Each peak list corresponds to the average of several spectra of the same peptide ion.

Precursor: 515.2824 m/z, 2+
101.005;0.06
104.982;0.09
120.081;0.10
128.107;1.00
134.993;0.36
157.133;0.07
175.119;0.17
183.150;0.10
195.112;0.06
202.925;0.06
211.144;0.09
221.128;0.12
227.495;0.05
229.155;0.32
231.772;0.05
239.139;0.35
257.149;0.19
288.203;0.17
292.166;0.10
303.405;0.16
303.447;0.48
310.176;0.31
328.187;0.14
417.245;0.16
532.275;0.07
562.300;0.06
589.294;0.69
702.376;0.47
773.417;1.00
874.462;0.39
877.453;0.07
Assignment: [+42.0106]-LTALGDELR
Reliability: 0.99
PTMs: acetylation on the N-terminus
Calculated mass: 1028.5502 Da
Bond coverage: 8 of 8
From protein: Isoleucine--tRNA ligase (ileS, P00956)
Position in protein: 852-860
Stretches of unproven order: none
Ions assigned: 128.11 (a1), 175.12 (y1), 229.16 (a2), 239.14 (b2-H2O), 257.15 (b2), 288.20 (y2), 310.18 (b3-H2O), 328.19 (b3), 417.25 (y3), 532.28 (y4), 589.29 (y5), 702.38 (y6), 773.42 (y7), 874.46 (y8)

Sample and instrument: Origin (species): Escherichia coli. Fragmentation = HCD.